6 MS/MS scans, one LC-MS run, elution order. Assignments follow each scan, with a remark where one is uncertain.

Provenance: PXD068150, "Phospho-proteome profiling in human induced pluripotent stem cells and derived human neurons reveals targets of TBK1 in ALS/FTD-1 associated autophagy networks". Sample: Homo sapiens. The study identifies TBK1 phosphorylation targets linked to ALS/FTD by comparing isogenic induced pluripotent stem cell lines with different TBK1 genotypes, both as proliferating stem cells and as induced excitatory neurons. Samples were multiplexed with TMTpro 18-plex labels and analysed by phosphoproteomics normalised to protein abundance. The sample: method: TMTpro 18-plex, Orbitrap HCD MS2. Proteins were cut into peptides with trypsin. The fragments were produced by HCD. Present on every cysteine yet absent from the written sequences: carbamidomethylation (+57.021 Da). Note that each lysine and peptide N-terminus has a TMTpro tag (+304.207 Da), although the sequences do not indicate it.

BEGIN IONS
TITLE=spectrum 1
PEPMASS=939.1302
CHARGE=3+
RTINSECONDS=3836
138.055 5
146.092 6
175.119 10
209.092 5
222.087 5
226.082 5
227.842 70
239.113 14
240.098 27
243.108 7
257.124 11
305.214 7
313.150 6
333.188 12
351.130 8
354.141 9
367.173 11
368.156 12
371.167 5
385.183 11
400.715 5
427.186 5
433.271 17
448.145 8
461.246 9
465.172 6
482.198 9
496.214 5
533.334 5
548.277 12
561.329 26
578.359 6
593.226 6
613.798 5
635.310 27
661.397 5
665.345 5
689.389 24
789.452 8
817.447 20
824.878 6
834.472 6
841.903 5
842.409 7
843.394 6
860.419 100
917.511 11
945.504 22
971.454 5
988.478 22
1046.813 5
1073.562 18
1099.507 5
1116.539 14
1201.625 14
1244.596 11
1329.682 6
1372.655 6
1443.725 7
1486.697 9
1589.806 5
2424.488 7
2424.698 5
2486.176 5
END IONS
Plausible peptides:
- QQQQQQQQNQQQQPQSSQGTR	0.99
Elemental formula: C105[13C]7H184N40[15N]2O43
Mass error: +0.3 ppm
Peak labels: y1 +R at 175.12, y3 +GT at 333.19, y4 +Q at 461.25, y5 +S at 548.28, y6 +S at 635.31, y8 +PQ at 860.42, y9 +Q at 988.48, y10 +Q at 1116.54, y11 +Q at 1244.60, y12 +Q at 1372.66, y13 +N at 1486.70, b1 +Q at 433.27, b2 +Q at 561.33, b3 +Q at 689.39, b4 +Q at 817.45, b5 +Q at 945.50, b6 +Q at 1073.56, b7 +Q at 1201.63, b8 +Q at 1329.68, b9 +N at 1443.73, y8-H2O at 842.41, y8-NH3 at 843.39, y9-NH3 at 971.45, y10-NH3 at 1099.51, y11-H2O^2+ at 613.80, a2 at 533.33, a3 at 661.40, a4 at 789.45, a5 at 917.51, internal QN at 243.11, internal QQ at 257.12, internal PQS at 313.15, internal QQN at 371.17, internal QQQ at 385.18, intact tag at 305.21

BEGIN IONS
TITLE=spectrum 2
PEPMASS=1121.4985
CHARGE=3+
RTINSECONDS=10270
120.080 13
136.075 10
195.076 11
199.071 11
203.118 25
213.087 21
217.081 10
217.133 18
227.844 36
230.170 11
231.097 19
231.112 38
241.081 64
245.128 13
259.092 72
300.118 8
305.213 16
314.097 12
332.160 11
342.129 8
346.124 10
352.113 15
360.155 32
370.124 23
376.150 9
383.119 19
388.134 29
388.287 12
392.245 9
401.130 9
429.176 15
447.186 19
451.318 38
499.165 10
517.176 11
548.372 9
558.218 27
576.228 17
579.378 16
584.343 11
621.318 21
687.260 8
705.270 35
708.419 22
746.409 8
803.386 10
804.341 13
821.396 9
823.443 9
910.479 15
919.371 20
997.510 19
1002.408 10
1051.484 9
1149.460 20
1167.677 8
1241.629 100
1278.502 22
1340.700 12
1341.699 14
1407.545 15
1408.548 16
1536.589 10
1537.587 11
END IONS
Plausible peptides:
- SS[Phospho]TSGDTEEEEEEEVVPFSSDEQK	0.40
- SST[Phospho]SGDTEEEEEEEVVPFSSDEQK	0.30
- SSTS[Phospho]GDTEEEEEEEVVPFSSDEQK	0.25
The site of the modification is ambiguous.
Peak labels, assuming the first: y1 +K at 451.32, y2 +Q at 579.38, y3 +E at 708.42, y4 +D at 823.44, y5 +S at 910.48, y6 +S at 997.51, y8 +PF at 1241.63, y8^2+ at 621.32, y9 +V at 1340.70, b1 +S at 392.25, b5 at 804.34, b6 +D at 919.37, b8 +TE at 1149.46, b9 +E at 1278.50, b10 +E at 1407.55, b11 +E at 1536.59, b6-H3PO4 at 821.40, b7-H2O at 1002.41, b8-H3PO4 at 1051.48, internal PFS at 332.16, internal DTE at 346.12, internal EEE-H2O at 370.12, internal EEE at 388.13, internal EEEE at 517.18, immonium F at 120.08, intact tag at 305.21, y9 isotope at 1341.70, b10 isotope at 1408.55, b11 isotope at 1537.59

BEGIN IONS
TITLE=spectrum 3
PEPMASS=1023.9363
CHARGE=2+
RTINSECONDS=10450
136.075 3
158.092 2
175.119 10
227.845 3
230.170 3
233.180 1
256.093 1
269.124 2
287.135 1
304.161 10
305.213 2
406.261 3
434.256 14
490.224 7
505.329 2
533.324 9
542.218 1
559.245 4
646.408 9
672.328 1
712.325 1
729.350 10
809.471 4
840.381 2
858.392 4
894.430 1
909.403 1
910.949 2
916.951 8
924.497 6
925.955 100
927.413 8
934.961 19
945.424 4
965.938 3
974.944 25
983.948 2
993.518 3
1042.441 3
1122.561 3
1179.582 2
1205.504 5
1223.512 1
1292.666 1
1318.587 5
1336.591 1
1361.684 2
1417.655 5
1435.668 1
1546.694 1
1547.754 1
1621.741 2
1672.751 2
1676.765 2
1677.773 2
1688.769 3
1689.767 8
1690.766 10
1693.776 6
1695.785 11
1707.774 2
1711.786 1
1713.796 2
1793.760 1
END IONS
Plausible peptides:
- EVLYDS[Phospho]EGLS[Phospho]GEER	0.99
Elemental formula: C74[13C]7H130N18[15N]2O37P2
Mass error: +1.2 ppm
Peak labels: y1 +R at 175.12, y2 +E at 304.16, y4 +GE at 490.22, b1 +E at 434.26, b2 +V at 533.32, b3 +L at 646.41, b4 +Y at 809.47, b5 +D at 924.50, y1-NH3 at 158.09, y2-NH3 at 287.14, y5-H3PO4 at 559.25, y6-H3PO4 at 672.33, y7-H3PO4 at 729.35, y8-H3PO4 at 858.39, b6-H3PO4 at 993.52, b7-H3PO4 at 1122.56, b8-H3PO4 at 1179.58, b9-H3PO4 at 1292.67, a1 at 406.26, a2 at 505.33, prec-H3PO4^2+ at 974.94, immonium Y at 136.08, intact tag at 305.21

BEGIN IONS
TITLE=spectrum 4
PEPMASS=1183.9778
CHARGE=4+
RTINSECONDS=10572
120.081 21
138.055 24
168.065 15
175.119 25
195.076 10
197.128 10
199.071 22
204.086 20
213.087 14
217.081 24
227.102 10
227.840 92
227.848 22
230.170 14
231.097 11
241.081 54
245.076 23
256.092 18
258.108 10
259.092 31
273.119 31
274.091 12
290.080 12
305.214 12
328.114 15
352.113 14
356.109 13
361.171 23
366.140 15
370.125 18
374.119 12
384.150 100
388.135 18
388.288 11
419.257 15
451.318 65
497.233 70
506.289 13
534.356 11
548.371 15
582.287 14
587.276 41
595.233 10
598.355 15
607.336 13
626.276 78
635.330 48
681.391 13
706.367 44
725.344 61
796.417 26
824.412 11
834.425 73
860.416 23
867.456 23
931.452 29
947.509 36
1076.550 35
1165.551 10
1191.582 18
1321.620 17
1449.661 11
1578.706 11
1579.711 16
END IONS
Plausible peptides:
- NSEAQLEDEEEEEEDGLSEECEEEES[Phospho]ESFADM[Oxidation]M[Oxidation]K	0.45
- NSEAQLEDEEEEEEDGLS[Phospho]EECEEEESESFADM[Oxidation]M[Oxidation]K	0.40
The site of the modification is ambiguous.
Peak labels, assuming the first: y1 +K at 451.32, y2 +M[Oxidation] at 598.36, y4 +DM[Oxidation] at 860.42, y5 +A at 931.45, y7 +SF at 1165.55, b1 +N at 419.26, b2 +S at 506.29, b3 +E at 635.33, b4 +A at 706.37, b5 +Q at 834.43, b6 +L at 947.51, b7 +E at 1076.55, b8 +D at 1191.58, b10 +EE at 1449.66, b11 +E at 1578.71, y2-CH4SO at 534.36, y3-CH4SO at 681.39, y4-CH4SO at 796.42, y5-CH4SO at 867.46, a3 at 607.34, internal EDE-H2O at 356.11, internal EEE-H2O at 370.13, internal EDE at 374.12, internal EEE at 388.14, immonium F at 120.08, intact tag at 305.21, b11 isotope at 1579.71

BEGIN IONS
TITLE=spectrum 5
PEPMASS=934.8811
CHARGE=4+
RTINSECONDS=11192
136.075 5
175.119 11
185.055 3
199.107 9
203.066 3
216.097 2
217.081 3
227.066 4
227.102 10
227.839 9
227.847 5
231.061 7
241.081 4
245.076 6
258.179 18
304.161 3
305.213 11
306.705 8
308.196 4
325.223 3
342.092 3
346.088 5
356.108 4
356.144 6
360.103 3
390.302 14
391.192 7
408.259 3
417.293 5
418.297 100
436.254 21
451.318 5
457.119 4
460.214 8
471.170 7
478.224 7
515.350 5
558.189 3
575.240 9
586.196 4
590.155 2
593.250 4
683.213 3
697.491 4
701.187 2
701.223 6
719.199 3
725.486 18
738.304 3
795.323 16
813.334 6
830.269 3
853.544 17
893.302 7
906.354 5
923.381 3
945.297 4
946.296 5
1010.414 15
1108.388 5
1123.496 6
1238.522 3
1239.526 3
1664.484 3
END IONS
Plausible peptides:
- LPPLQPEEDDDEDEEDDDDLSQGYDS[Phospho]SER	0.95
Elemental formula: C143[13C]7H224N35[15N]2O72P
Mass error: +1.0 ppm
Peak labels: y1 +R at 175.12, y2 +E at 304.16, y3 +S at 391.19, y4 +S[Phospho] at 558.19, y7 +GYD at 893.30, y9 +SQ at 1108.39, b1 +L at 418.30, b2 +P at 515.35, b4 +PL at 725.49, b5 +Q at 853.54, y4-H3PO4 at 460.21, y5-H3PO4 at 575.24, y6-H3PO4 at 738.30, y7-H3PO4 at 795.32, y8-H3PO4 at 923.38, y9-H3PO4 at 1010.41, y10-H3PO4 at 1123.50, y11-H3PO4 at 1238.52, a1 at 390.30, a4 at 697.49, internal PE-CO at 199.11, internal DD-CO at 203.07, internal SQ at 216.10, internal SE at 217.08, internal ED-H2O at 227.07, internal PE at 227.10, internal DD at 231.06, internal ED at 245.08, internal PPL at 308.20, internal EDD-H2O at 342.09, internal DDD at 346.09, internal PEE at 356.14, internal EDD at 360.10, internal PPLQ at 436.25, internal PEED at 471.17, internal PEEDD at 586.20, internal PEEDDD at 701.22, immonium Y at 136.08, intact tag at 305.21, y11-H3PO4 isotope at 1239.53

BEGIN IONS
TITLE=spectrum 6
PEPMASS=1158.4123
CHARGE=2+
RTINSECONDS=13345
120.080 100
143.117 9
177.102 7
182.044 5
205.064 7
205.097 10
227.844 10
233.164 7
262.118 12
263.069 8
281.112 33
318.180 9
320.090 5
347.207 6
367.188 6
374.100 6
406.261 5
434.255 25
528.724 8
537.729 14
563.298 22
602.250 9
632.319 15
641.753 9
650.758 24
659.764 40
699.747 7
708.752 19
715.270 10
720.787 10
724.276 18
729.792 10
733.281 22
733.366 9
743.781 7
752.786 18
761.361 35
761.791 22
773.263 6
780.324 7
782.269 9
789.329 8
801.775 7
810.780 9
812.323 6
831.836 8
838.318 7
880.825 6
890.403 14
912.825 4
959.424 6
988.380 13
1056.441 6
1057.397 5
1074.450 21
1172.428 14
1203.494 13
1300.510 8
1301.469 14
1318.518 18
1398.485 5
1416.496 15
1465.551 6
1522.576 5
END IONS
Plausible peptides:
- EES[Phospho]EES[Phospho]DEDM[Oxidation]GFGLFD	0.99
Elemental formula: C84[13C]7H133N17[15N]2O45P2S
Mass error: +1.1 ppm
Peak labels: y2 +FD at 281.11, b1 +E at 434.26, b2 +E at 563.30, b5 +S[Phospho]EE at 988.38, b3-H3PO4 at 632.32, b4-H3PO4 at 761.36, b5-H3PO4 at 890.40, b6-H3PO4 at 1057.40, b7-H3PO4 at 1172.43, b8-H3PO4 at 1301.47, b9-H3PO4 at 1416.50, a1 at 406.26, internal GFG at 262.12, internal FGL at 318.18, internal DM[Oxidation]G at 320.09, immonium F at 120.08